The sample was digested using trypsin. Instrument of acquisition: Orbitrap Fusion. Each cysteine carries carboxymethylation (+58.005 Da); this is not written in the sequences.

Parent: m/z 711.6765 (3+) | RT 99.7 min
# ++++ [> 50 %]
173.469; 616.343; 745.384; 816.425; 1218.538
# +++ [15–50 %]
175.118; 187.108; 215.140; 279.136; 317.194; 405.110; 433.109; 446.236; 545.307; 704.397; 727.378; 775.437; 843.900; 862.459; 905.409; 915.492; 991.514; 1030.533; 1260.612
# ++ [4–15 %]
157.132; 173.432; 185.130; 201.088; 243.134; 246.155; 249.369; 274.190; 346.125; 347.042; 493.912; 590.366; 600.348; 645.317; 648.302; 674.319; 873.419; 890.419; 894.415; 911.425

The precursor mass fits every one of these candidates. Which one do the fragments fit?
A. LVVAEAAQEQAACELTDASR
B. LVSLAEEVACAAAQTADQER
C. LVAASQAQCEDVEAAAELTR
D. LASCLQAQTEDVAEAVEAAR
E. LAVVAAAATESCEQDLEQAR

Answer: D

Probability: 99%
Peak assignments: 157.13 [a2] | 175.12 [y1] | 185.13 [b2] | 201.09 [internal-AE] | 246.16 [y2] | 317.19 [y3] | 346.13 [internal-TED] | 446.24 [y4] | 545.31 [y5] | 616.34 [y6] | 674.32 [b6] | 727.38 [y7-H2O] | 745.38 [y7] | 816.43 [y8] | 873.42 [b8] | 915.49 [y9] | 1030.53 [y10] | 1218.54 [b11] | 1260.61 [y12]